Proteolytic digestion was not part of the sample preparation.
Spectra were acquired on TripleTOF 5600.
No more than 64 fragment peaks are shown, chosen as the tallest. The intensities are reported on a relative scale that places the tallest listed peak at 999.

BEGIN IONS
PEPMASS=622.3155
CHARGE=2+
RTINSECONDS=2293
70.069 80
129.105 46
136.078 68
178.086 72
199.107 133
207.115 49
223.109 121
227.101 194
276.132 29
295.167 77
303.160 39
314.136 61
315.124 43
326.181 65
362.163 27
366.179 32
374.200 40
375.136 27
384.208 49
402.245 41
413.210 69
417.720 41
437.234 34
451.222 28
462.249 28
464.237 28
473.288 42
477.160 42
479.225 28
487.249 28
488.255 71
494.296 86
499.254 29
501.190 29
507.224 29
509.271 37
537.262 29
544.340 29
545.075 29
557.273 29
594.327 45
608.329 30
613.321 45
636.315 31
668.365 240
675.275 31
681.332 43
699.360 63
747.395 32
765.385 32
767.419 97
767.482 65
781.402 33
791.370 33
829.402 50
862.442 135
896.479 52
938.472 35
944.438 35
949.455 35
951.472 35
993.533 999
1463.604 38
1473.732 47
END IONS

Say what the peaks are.
y2 +YL at 295.167 | y4 +KA at 494.296 | y6 +SS at 668.365 | y8 +EV at 896.479 | y9 +P at 993.533 | b9 at 949.455 | y9-H2O++ at 488.255 | a2 at 223.109 | p-H2O++ at 613.321 | internal SPE at 314.136 | Y immonium at 136.078

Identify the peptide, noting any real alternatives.
YSPEVSSKAYL
Conf.: 99%
Next best: none in contention

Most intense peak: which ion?
m/z 993.533 represents y9, namely the last 9 residues (PEVSSKAYL), charge 1+.

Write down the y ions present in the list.
y2, y4, y6, y8 and y9.

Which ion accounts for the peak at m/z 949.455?
The ion observed at m/z 949.455 is b9. It represents the first 9 residues (YSPEVSSKA), charge 1+.